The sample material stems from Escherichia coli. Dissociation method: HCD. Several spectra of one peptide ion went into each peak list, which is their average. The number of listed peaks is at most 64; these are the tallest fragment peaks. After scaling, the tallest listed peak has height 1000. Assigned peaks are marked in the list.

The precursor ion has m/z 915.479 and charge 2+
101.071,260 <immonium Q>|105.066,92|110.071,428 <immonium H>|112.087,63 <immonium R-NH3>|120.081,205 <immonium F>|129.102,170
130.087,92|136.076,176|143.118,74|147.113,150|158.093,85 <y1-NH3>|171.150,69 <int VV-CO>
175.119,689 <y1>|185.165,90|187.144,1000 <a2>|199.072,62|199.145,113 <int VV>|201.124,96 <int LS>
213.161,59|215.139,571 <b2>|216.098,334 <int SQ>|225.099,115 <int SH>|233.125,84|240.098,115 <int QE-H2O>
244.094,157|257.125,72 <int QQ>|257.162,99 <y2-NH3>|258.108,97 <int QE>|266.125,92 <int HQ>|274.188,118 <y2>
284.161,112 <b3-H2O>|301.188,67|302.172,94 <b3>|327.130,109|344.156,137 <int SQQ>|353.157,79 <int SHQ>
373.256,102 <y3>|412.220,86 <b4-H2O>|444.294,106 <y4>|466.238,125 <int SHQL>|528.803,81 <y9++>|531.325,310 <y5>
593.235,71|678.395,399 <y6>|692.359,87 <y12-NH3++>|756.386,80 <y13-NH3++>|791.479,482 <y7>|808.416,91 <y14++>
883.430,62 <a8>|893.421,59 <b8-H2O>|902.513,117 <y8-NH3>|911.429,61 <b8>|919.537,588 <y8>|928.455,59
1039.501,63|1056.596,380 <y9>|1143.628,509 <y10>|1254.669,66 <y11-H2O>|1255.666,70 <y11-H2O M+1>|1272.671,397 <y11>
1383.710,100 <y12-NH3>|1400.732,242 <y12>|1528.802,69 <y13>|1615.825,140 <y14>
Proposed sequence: TLSQQESHQLFSAVVR
Estimated confidence: confident, 99%
PTMs: none | Monoisotopic mass: 1828.9432 Da | Explained intensity: 86% | Cleavages seen: 14 of 15 | Protein match: Bifunctional protein TrpGD (trpGD, P00904) | Position in protein: 212-227 | Order taken from the database: T1-L2